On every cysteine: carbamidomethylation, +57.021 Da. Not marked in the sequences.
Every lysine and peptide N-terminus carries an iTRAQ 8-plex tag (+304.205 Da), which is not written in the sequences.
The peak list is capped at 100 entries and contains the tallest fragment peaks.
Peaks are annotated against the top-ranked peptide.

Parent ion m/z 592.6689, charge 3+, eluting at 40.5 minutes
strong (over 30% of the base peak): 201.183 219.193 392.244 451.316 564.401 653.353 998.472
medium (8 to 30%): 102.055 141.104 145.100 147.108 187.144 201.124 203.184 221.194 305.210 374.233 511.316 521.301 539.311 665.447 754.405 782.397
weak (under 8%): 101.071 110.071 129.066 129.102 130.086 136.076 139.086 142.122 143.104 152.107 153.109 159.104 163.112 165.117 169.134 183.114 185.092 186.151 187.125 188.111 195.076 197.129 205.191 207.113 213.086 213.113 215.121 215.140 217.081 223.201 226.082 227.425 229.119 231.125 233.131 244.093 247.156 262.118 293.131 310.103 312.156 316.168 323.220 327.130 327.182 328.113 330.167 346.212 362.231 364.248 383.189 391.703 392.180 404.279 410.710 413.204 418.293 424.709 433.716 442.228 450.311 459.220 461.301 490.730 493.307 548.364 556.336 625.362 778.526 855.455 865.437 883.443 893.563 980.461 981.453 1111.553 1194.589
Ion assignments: y1 +K (451.316) | y2 +I (564.401) | y3 +T (665.447) | y4 +L (778.526) | y5 +D (893.563) | b1 +S (392.244) | b2 +F (539.311) | b3 +N (653.353) | b4 +E (782.397) | b5 +T (883.443) | b6 +D (998.472) | b7 +L (1111.553) | b2-H2O (521.301) | b5-H2O (865.437) | b6-H2O (980.461) | b8-H2O (1194.589) | a1 (364.248) | a2 (511.316) | a3 (625.362) | a4 (754.405) | internal LT-CO (187.144) | internal LT-H2O (197.129) | internal DL-CO (201.124) | internal LT (215.140) | internal TD (217.081) | internal NE-H2O (226.082) | internal DL (229.119) | internal NE (244.093) | internal FN (262.118) | internal TDL-H2O (312.156) | internal TDL (330.167) | imm(E) (102.055) | tag ion (305.210)
ID: SFNETDLTIK
Chance of being right: 0.99
Alternative assignments: none found
Modified residues: only the fixed ones
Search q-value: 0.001
Cleavage: one end was not made by the enzyme
Stretches of unproven order: none

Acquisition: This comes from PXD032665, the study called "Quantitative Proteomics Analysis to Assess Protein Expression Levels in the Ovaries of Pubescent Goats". Taxon: Capra hircus. Recorded for this sample: strain: Anhui white goat; material: ovary; itraq mix: prepubertal and pubertal ovaries. Proteins were cut into peptides with trypsin. Which instrument? Q Exactive HF.